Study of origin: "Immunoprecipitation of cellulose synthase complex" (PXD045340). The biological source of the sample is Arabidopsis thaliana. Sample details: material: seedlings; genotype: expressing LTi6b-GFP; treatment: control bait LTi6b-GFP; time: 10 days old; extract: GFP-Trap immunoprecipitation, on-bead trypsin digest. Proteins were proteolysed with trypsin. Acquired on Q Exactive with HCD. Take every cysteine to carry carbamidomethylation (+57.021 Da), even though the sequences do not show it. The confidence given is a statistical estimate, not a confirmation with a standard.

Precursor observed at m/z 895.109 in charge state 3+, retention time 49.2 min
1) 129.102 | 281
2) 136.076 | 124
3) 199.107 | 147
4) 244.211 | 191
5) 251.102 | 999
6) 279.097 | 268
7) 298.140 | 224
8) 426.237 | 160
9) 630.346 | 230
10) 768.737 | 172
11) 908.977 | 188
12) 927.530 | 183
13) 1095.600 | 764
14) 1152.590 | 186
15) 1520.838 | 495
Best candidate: DYTPSSDTGPAAPEAKPAPSLPKEEK - fairly high
Mods: none; Calculated mass: 2682.3025 Da; Matched intensity: 92%; Bond coverage: 7 of 25; Precursor neutral mass: 2682.305 Da
Fragment annotation:
- y1-H2O, 129.102
- imm. Y, 136.076
- int TP, 199.107
- a2, 251.102
- b2, 279.097
- int APE, 298.140
- int PEAK, 426.237
- y5, 630.346
- y18(2+), 908.977
- y8, 927.530
- y10, 1095.600
- y23(2+), 1152.590
- y14, 1520.838